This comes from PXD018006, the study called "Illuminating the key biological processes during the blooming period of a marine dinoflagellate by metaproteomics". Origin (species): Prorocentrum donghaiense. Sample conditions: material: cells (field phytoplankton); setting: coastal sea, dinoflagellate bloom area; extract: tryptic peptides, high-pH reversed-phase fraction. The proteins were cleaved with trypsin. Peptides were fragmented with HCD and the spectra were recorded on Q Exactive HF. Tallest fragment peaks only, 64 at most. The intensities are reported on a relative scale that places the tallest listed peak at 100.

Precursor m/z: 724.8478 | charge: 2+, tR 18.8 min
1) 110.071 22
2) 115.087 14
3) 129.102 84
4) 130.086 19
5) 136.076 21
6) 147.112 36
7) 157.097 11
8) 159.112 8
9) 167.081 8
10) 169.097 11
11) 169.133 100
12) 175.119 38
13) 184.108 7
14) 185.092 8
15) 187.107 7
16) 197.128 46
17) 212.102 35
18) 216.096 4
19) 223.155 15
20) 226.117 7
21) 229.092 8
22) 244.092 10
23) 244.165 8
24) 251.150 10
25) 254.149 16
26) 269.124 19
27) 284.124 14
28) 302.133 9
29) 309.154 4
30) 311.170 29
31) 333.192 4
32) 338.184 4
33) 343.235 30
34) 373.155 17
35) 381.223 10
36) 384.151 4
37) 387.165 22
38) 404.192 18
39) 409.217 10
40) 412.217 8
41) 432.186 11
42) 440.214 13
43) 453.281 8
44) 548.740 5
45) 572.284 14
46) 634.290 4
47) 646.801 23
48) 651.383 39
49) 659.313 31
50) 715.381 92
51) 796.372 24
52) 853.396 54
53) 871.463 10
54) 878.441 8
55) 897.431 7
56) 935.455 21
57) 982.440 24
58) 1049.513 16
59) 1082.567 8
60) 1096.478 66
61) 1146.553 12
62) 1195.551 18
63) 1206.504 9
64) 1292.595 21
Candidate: GVPVNEGHSYAYR
Chance of being right: 99%
Chemical formula: C64H93N19O20
Error: -2.3 ppm
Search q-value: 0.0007
Observed mass: 1447.681 Da
Fragment assignments:
imm(H) 110.071
a2 129.102
imm(Y) 136.076
b2 157.097
y1 175.119
b3 254.149
internal PVN 311.170
y2 338.184
y3 409.217
internal PVNE 440.214
y9^2 548.740
y4 572.284
internal PVNEGH 634.290
y11^2 646.801
y5 659.313
y6 796.372
y7 853.396
y8 982.440
y9 1096.478
y10 1195.551
y11 1292.595